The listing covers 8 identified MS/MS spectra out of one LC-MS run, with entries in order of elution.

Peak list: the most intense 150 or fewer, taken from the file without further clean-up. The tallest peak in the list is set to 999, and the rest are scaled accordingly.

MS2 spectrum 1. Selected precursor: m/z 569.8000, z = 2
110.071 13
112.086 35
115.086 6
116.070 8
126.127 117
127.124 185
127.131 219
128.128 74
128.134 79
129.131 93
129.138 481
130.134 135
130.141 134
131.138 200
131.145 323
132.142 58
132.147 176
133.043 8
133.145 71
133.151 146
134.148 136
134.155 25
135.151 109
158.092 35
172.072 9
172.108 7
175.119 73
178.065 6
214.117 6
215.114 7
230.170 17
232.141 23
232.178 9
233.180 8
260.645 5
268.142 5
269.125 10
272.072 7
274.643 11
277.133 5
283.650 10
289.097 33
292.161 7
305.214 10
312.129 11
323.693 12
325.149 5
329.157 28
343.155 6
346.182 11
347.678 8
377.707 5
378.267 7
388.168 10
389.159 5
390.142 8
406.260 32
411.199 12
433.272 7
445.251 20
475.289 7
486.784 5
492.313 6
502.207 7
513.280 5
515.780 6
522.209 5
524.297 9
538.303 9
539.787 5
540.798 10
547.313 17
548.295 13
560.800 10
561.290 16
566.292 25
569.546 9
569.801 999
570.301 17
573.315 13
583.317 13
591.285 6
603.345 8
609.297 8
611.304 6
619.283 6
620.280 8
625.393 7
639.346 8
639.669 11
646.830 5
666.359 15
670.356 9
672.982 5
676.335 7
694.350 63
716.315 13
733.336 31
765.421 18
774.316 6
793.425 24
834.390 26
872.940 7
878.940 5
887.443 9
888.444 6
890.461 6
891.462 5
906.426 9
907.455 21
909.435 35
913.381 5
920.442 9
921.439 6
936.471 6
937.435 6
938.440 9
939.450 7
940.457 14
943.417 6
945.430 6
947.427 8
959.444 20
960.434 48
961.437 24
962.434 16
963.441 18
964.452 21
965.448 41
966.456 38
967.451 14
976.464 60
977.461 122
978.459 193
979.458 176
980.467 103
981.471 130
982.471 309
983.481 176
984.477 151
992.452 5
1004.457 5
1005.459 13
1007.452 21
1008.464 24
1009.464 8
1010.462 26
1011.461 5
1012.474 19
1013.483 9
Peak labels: y1 +R 175.119 | y2 +G 232.141 | y3 +N 346.182 | y4 +V 445.251 | y5 +Q 573.315 | y6 +C[Carbamidomethyl] 733.336 | b1 +[TMTpro]-T 406.260 | b2 +C[Carbamidomethyl] 566.292 | b3 +Q 694.350 | b4 +V 793.425 | b5 +N 907.455 | y1-NH3 158.092 | y2-NH3 215.114 | y3-NH3 329.157 | y6-NH3 716.315 | b3-H2O 676.335 | a1 378.267 | a2 538.303 | a3 666.359 | a4 765.421 | p-H2O^2 560.800 | p-NH3^2 561.290 | p^2 569.801 | internal C[Carbamidomethyl]QVN 502.207 | imm. R-NH3 112.086 | imm. C(cam) 133.043 | tag ion 305.214 | reporter 126.127 | reporter 127.124 | reporter 127.131 | reporter 128.128 | reporter 128.134 | reporter 129.131 | reporter 129.138 | reporter 130.134 | reporter 130.141 | reporter 131.138 | reporter 131.145 | reporter 132.142 | reporter 132.147 | reporter 133.145 | reporter 133.151 | reporter 134.148 | reporter 134.155 | reporter 135.151 | p^2 isotope 570.301
Leading candidate: [TMTpro]-TC[Carbamidomethyl]QVNGR
Confidence in the match: confident, 99%
Other contenders: none in contention
Modified residues: a TMTpro tag on the N-terminus and carbamidomethylation on C2 | Molecular formula: C39[13C]7H80N14[15N]2O15S | Calculated mass: 1137.5885 Da | Explained intensity: 64% | Bond coverage: 6 of 6 | Taxon: Homo sapiens

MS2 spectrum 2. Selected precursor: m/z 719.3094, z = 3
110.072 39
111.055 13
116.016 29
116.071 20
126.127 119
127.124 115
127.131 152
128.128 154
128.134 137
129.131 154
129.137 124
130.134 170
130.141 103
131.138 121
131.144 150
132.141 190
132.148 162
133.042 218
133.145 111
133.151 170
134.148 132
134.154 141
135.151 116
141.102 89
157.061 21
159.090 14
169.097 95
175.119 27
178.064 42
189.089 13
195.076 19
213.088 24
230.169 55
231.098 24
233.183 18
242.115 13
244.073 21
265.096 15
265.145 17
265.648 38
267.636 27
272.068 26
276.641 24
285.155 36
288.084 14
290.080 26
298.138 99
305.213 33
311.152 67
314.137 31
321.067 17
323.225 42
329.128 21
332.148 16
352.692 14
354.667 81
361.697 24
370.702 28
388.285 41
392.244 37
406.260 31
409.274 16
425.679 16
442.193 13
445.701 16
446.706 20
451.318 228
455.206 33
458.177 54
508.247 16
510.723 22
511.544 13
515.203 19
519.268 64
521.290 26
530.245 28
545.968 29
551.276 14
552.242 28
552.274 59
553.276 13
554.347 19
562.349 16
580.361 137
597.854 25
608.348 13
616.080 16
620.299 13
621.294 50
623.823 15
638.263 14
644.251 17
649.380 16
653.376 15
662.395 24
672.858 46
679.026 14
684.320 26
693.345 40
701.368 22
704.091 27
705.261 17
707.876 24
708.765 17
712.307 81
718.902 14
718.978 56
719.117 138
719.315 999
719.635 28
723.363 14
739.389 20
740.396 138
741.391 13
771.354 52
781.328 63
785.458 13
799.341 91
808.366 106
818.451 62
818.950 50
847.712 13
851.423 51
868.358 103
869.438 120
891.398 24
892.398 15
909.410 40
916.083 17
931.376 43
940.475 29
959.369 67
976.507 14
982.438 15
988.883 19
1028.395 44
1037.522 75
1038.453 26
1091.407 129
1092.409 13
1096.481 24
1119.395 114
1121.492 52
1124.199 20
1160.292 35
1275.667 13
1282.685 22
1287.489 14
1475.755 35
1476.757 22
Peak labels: y1 +K[TMTpro] 451.318 | y2 +E 580.361 | y3 +C[Carbamidomethyl] 740.396 | y3^2 370.702 | y4 +E 869.438 | y5 +A 940.475 | y6 +P 1037.522 | y6^2 519.268 | b1 +[TMTpro]-S 392.244 | b2 +C[Carbamidomethyl] 552.274 | b3 +C[Carbamidomethyl] 712.307 | b4 +S 799.341 | b5 +C[Carbamidomethyl] 959.369 | b6 +C[Carbamidomethyl] 1119.395 | b8 +PA 1287.489 | y2-H2O 562.349 | y3-NH3 723.363 | y3-H2O^2 361.697 | y4-H2O 851.423 | b4-H2O 781.328 | a3 684.320 | a5 931.376 | a6 1091.407 | internal PAE 298.138 | internal C[Carbamidomethyl]PA 329.128 | imm. C(cam) 133.042 | tag ion 305.213 | reporter 126.127 | reporter 127.124 | reporter 127.131 | reporter 128.128 | reporter 128.134 | reporter 129.131 | reporter 129.137 | reporter 130.134 | reporter 130.141 | reporter 131.138 | reporter 131.144 | reporter 132.141 | reporter 132.148 | reporter 133.145 | reporter 133.151 | reporter 134.148 | reporter 134.154 | reporter 135.151 | b2 isotope 553.276 | a6 isotope 1092.409
Leading candidate: [TMTpro]-SC[Carbamidomethyl]C[Carbamidomethyl]SC[Carbamidomethyl]C[Carbamidomethyl]PAEC[Carbamidomethyl]EK[TMTpro]
Confidence in the match: confident, 99%
Other contenders: none in contention
Modified residues: a TMTpro tag on the N-terminus, carbamidomethylation on C2, carbamidomethylation on C3, carbamidomethylation on C5, carbamidomethylation on C6, carbamidomethylation on C10 and a TMTpro tag on K12 | Molecular formula: C71[13C]14H140N20[15N]4O30S5 | Calculated mass: 2154.9122 Da | Explained intensity: 53% | Bond coverage: 11 of 11 | Taxon: Homo sapiens

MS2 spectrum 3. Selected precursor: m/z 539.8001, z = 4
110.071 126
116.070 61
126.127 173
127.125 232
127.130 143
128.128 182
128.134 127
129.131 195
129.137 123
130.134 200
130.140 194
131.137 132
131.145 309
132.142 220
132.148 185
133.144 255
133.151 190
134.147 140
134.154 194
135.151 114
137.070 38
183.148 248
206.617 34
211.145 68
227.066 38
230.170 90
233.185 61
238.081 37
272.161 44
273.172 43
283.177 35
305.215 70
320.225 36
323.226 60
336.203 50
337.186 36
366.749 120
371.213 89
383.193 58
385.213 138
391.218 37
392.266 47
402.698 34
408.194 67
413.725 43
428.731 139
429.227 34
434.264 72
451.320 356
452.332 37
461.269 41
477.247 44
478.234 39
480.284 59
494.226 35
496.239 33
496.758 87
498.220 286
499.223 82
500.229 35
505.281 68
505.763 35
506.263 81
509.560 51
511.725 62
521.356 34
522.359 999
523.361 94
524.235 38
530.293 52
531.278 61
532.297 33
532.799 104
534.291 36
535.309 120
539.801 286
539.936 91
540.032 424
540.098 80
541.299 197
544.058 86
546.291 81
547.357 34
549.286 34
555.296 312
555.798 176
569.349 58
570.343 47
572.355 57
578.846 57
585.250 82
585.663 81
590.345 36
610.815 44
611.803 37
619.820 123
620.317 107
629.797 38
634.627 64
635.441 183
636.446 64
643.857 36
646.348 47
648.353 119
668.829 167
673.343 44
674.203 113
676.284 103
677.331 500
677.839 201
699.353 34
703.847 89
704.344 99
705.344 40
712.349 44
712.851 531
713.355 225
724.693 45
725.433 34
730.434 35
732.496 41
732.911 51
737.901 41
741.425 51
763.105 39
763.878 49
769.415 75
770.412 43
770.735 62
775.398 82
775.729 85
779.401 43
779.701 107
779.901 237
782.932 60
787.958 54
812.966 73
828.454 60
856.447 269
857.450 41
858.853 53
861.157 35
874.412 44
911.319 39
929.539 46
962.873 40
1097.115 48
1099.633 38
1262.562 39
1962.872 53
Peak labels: y1 +K[TMTpro] 451.320 | y2 +A 522.359 | y3 +I 635.441 | y4 +P 732.496 | y4^2 366.749 | b1 +[TMTpro]-E 434.264 | b2 +T 535.309 | b4 +PH 769.415 | b4^2 385.213 | b5 +S 856.447 | b5^2 428.731 | b6^2 +P 477.247 | b7^2 +G 505.763 | b8^2 +V 555.296 | b9^2 +E 619.820 | b10^2 +D 677.331 | b11^2 +A 712.851 | b7-H2O^2 496.758 | b8-H2O^2 546.291 | b9-H2O^2 610.815 | b11-H2O^2 703.847 | a4 741.425 | a5 828.454 | p^4 539.801 | internal PI-CO 183.148 | internal PI 211.145 | internal PGVE 383.193 | internal PGVED 498.220 | imm. H 110.071 | tag ion 305.215 | reporter 126.127 | reporter 127.125 | reporter 127.130 | reporter 128.128 | reporter 128.134 | reporter 129.131 | reporter 129.137 | reporter 130.134 | reporter 130.140 | reporter 131.137 | reporter 131.145 | reporter 132.142 | reporter 132.148 | reporter 133.144 | reporter 133.151 | reporter 134.147 | reporter 134.154 | reporter 135.151 | internal PGVED isotope 499.223 | internal PGVED 2nd isotope 500.229 | y2 isotope 523.361 | b8^2 isotope 555.798 | b9^2 isotope 620.317 | y3 isotope 636.446 | b10^2 isotope 677.839 | b11-H2O^2 isotope 704.344 | b11^2 isotope 713.355 | b4 isotope 770.412 | b5 isotope 857.450
Leading candidate: [TMTpro]-ETPHSPGVEDAPIAK[TMTpro]
Confidence in the match: confident, 99%
Other contenders: none in contention
Modified residues: a TMTpro tag on the N-terminus and a TMTpro tag on K15 | Molecular formula: C83[13C]14H156N20[15N]4O30 | Calculated mass: 2155.1770 Da | Explained intensity: 64% | Bond coverage: 13 of 14 | Taxon: Homo sapiens

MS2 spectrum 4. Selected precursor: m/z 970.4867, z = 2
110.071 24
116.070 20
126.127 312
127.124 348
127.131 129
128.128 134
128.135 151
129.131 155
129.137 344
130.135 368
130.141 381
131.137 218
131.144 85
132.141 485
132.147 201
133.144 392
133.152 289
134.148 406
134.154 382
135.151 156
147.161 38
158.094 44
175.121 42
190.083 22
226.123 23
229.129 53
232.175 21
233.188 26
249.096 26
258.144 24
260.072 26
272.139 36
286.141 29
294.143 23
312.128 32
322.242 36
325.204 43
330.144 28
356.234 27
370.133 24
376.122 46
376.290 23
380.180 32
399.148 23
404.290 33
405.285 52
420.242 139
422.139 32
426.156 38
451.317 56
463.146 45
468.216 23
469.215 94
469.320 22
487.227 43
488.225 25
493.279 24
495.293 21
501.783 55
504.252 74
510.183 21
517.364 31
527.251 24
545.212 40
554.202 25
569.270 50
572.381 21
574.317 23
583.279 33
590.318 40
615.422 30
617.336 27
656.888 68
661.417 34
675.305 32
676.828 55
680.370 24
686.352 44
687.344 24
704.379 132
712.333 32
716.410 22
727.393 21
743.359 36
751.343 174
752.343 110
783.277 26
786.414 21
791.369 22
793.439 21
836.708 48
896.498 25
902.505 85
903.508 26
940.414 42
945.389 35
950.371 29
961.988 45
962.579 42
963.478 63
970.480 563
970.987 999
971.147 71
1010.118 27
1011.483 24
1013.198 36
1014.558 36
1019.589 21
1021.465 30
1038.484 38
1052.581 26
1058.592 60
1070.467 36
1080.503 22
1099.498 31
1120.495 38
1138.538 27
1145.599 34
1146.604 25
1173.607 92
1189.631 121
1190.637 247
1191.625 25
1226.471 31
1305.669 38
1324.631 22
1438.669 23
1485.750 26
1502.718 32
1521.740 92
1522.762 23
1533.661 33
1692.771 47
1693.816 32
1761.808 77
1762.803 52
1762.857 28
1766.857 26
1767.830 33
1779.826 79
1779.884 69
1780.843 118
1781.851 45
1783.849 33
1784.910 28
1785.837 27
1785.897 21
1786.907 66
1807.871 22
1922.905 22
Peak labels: y1 +R 175.121 | y5 504.252 | y6 +L 617.336 | y7 +S 704.379 | y9 +VV 902.505 | y11 +GV 1058.592 | y12 +M 1189.631 | b1 +[TMTpro]-D 420.242 | b4 +SED 751.343 | b7 +MGV 1038.484 | y1-NH3 158.094 | y2-NH3 272.139 | y5-NH3 487.227 | y7-H2O 686.352 | y7-NH3 687.344 | y8-NH3 786.414 | y15-H2O 1502.718 | p-NH3^2 961.988 | internal SLG 258.144 | internal GTGN 330.144 | internal SEDM 463.146 | reporter 126.127 | reporter 127.124 | reporter 127.131 | reporter 128.128 | reporter 128.135 | reporter 129.131 | reporter 129.137 | reporter 130.135 | reporter 130.141 | reporter 131.137 | reporter 131.144 | reporter 132.141 | reporter 132.147 | reporter 133.144 | reporter 133.152 | reporter 134.148 | reporter 134.154 | reporter 135.151 | b4 isotope 752.343 | y9 isotope 903.508
Leading candidate: [TMTpro]-DSEDMGVVVSLGTGNR
Confidence in the match: confident, 99%
Other contenders: none in contention
Modified residues: a TMTpro tag on the N-terminus | Molecular formula: C73[13C]7H135N21[15N]2O30S | Calculated mass: 1938.9641 Da | Explained intensity: 53% | Bond coverage: 8 of 15 | Taxon: Homo sapiens

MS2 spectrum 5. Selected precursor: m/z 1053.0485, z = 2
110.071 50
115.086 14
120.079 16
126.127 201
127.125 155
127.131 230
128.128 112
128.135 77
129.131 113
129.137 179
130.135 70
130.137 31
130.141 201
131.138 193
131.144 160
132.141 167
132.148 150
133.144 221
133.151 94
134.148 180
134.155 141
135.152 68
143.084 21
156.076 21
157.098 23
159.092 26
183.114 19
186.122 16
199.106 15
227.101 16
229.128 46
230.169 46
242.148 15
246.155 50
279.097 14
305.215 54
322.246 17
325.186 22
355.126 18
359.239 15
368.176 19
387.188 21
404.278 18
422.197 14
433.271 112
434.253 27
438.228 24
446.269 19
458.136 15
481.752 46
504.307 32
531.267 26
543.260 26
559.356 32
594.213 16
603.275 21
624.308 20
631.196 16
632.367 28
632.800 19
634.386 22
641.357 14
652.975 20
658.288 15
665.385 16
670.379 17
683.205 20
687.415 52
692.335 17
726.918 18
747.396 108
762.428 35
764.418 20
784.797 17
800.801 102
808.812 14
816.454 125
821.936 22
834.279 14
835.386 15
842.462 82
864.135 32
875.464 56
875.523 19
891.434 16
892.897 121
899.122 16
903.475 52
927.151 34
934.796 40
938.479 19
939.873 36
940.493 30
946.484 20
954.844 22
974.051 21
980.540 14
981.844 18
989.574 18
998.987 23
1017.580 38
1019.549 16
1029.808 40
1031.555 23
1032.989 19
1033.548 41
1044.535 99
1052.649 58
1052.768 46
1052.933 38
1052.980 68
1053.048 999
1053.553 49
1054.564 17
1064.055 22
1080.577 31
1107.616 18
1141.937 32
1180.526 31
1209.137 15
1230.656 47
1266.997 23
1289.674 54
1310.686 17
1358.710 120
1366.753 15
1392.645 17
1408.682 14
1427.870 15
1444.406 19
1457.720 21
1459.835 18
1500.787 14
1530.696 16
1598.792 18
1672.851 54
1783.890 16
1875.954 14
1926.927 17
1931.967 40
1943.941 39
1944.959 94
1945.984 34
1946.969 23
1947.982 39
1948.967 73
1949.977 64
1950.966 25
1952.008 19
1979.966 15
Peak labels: y2 +AR 246.155 | y3 +I 359.239 | y4 +S 446.269 | y5 +L 559.356 | y6 +Q 687.415 | y7 +E 816.454 | y10 +WLD 1230.656 | y11 +Q 1358.710 | y14 +AQD 1672.851 | b1 +[TMTpro]-Q 433.271 | b2 +A 504.307 | b3 +Q 632.367 | b4 +D 747.396 | b5 +Q 875.464 | y2-NH3 229.128 | y6-NH3 670.379 | p-NH3^2 1044.535 | p^2 1053.048 | internal DQWL 543.260 | imm. W 159.092 | tag ion 305.215 | reporter 126.127 | reporter 127.125 | reporter 127.131 | reporter 128.128 | reporter 128.135 | reporter 129.131 | reporter 129.137 | reporter 130.135 | reporter 130.137 | reporter 130.141 | reporter 131.138 | reporter 131.144 | reporter 132.141 | reporter 132.148 | reporter 133.144 | reporter 133.151 | reporter 134.148 | reporter 134.155 | reporter 135.152 | p^2 isotope 1053.553
Leading candidate: [TMTpro]-QAQDQWLDEQLSIAR
Confidence in the match: confident, 99%
Other contenders: none in contention
Modified residues: a TMTpro tag on the N-terminus | Molecular formula: C85[13C]7H146N24[15N]2O30 | Calculated mass: 2104.0874 Da | Explained intensity: 62% | Bond coverage: 11 of 14 | Taxon: Homo sapiens

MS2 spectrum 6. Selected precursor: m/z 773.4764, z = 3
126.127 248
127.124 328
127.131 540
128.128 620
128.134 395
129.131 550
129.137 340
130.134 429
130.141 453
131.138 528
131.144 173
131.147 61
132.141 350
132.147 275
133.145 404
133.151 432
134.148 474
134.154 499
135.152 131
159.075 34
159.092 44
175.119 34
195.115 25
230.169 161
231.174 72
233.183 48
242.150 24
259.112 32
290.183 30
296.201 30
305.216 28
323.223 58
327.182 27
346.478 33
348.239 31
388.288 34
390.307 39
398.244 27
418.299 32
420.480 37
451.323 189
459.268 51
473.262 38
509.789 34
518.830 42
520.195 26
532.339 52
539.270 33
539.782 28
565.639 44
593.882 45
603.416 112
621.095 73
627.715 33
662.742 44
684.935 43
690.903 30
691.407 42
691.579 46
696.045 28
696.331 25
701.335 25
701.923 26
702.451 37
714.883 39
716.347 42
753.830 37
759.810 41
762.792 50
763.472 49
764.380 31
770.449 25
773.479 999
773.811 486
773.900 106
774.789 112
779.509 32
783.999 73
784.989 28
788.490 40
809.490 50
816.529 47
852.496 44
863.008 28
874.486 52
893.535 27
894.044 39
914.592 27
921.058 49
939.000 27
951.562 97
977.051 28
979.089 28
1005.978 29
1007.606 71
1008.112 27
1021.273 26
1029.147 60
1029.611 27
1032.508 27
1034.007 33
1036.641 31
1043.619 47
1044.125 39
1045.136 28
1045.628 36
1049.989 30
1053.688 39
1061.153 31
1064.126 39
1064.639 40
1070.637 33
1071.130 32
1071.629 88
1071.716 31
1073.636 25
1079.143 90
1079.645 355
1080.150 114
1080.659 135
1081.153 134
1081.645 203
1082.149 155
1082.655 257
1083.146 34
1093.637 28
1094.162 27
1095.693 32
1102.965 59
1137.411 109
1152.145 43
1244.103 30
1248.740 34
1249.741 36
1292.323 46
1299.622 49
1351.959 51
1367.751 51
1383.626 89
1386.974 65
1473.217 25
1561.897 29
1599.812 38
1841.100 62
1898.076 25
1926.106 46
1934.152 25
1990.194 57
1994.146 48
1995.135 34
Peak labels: y1 +K[TMTpro] 451.323 | y4^2 +ASW 398.244 | y5 +G 852.496 | y6 +V 951.562 | y9 +PSI 1248.740 | y14^2 894.044 | b1 +[TMTpro]-L 418.299 | b2 +N 532.339 | b4 +VA 702.451 | b6 +IV 914.592 | b7-NH3 1053.688 | a1 390.307 | a3 603.416 | p^3 773.479 | imm. W 159.092 | tag ion 305.216 | reporter 126.127 | reporter 127.124 | reporter 127.131 | reporter 128.128 | reporter 128.134 | reporter 129.131 | reporter 129.137 | reporter 130.134 | reporter 130.141 | reporter 131.138 | reporter 131.144 | reporter 131.147 | reporter 132.141 | reporter 132.147 | reporter 133.145 | reporter 133.151 | reporter 134.148 | reporter 134.154 | reporter 135.152 | p^3 isotope 773.811 | y9 isotope 1249.741
Leading candidate: [TMTpro]-LNVAIVRPSIVGASWK[TMTpro]
Confidence in the match: probable, 90%
Other contenders: none in contention
Modified residues: a TMTpro tag on the N-terminus and a TMTpro tag on K16 | Molecular formula: C95[13C]14H182N24[15N]4O26 | Calculated mass: 2317.4131 Da | Explained intensity: 62% | Bond coverage: 9 of 15 | Taxon: Homo sapiens

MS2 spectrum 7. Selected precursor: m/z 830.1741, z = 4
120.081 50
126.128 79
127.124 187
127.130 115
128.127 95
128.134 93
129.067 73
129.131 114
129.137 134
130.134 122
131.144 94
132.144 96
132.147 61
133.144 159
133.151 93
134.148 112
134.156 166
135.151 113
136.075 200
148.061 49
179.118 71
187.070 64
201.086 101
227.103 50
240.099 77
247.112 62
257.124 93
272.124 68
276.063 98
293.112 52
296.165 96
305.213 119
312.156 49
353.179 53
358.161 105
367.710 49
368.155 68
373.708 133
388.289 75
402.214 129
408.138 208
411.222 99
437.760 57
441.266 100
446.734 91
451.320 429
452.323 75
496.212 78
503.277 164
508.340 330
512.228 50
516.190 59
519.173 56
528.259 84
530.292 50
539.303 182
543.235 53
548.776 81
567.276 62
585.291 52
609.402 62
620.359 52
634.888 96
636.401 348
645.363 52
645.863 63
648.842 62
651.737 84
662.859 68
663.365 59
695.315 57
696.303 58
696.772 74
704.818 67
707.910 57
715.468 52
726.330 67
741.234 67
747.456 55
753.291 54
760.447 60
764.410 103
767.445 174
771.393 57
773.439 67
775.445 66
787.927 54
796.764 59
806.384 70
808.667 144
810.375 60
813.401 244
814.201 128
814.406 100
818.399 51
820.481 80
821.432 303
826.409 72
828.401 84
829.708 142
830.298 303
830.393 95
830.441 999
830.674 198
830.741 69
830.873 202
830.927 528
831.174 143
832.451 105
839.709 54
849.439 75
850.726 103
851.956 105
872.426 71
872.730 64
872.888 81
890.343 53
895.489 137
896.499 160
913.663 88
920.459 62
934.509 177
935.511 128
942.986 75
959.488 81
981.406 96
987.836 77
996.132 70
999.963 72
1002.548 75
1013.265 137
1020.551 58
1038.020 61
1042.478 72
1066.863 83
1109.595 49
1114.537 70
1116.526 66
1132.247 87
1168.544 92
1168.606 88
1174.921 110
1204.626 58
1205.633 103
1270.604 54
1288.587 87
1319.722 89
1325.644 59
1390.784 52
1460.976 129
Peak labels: y1 +K[TMTpro] 451.320 | y3 +GQ 636.401 | y4 +M 767.445 | y12^2 872.426 | b4 764.410 | b5 +G 821.432 | b6 +L 934.509 | b9 +AAE 1205.633 | imm. Y 136.075 | tag ion 305.213 | reporter 126.128 | reporter 127.124 | reporter 127.130 | reporter 128.127 | reporter 128.134 | reporter 129.131 | reporter 129.137 | reporter 130.134 | reporter 131.144 | reporter 132.144 | reporter 132.147 | reporter 133.144 | reporter 133.151 | reporter 134.148 | reporter 134.156 | reporter 135.151 | y1 isotope 452.323 | b6 isotope 935.511
Leading candidate: [TMTpro]-EQTTGLAAELQQQQAEYEDLMGQK[TMTpro]
Confidence in the match: probable, 90%
Other contenders: none in contention
Modified residues: a TMTpro tag on the N-terminus and a TMTpro tag on K24 | Molecular formula: C129[13C]14H231N33[15N]4O50S | Calculated mass: 3316.6742 Da | Explained intensity: 25% | Bond coverage: 8 of 23 | Taxon: Homo sapiens

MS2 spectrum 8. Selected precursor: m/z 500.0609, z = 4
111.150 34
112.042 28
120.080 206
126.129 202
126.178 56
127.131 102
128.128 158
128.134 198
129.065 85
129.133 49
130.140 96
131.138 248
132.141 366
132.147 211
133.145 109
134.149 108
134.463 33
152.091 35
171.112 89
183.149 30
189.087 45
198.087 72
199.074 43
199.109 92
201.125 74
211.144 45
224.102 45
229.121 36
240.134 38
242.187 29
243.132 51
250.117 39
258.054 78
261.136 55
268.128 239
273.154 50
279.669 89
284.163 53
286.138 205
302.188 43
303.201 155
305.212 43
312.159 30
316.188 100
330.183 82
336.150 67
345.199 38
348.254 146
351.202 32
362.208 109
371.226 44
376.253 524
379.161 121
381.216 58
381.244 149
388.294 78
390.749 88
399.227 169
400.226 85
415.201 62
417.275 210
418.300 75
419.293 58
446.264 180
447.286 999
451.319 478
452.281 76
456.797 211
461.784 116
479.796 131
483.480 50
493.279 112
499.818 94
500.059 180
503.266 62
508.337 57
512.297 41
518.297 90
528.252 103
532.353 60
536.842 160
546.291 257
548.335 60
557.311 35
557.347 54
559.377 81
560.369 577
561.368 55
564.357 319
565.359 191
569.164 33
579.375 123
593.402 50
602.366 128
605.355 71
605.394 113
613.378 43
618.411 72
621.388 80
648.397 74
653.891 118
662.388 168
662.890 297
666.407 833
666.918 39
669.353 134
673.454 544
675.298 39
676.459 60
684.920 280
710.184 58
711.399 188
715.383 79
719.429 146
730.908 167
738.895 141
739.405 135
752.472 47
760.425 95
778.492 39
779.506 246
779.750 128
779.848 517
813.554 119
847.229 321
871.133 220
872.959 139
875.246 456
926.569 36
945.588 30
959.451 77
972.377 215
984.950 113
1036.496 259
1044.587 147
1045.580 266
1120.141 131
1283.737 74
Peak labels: y1 +K[TMTpro] 451.319 | y3 +TN 666.407 | y9^2 662.890 | y10^2 +L 719.429 | b1 +[TMTpro]-A 376.253 | b2 +A 447.286 | b3 +I 560.369 | b4 +L 673.454 | y2-NH3 548.335 | y3-H2O 648.397 | y4-H2O^2 381.244 | y8-H2O^2 605.355 | y9-H2O^2 653.891 | a1 348.254 | a2 419.293 | p^4 500.059 | internal PTS-H2O 268.128 | internal PTS 286.138 | internal FLT 362.208 | internal PTSIF 546.291 | imm. F 120.080 | tag ion 305.212 | reporter 126.129 | reporter 127.131 | reporter 128.128 | reporter 128.134 | reporter 129.133 | reporter 130.140 | reporter 131.138 | reporter 132.141 | reporter 132.147 | reporter 133.145 | reporter 134.149 | b3 isotope 561.368
Leading candidate: [TMTpro]-AAILPTSIFLTNK[TMTpro]
Confidence in the match: confident, 99%
Other contenders: none in contention
Modified residues: a TMTpro tag on the N-terminus and a TMTpro tag on K13 | Molecular formula: C81[13C]14H159N17[15N]4O24 | Calculated mass: 1996.2218 Da | Explained intensity: 43% | Bond coverage: 6 of 12 | Taxon: Homo sapiens

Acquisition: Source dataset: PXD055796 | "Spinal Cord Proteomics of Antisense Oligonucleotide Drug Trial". Sample source (organism): Homo sapiens. The digestion used trypsin. For these measurements the instrument was Orbitrap Astral and fragmentation was done by HCD.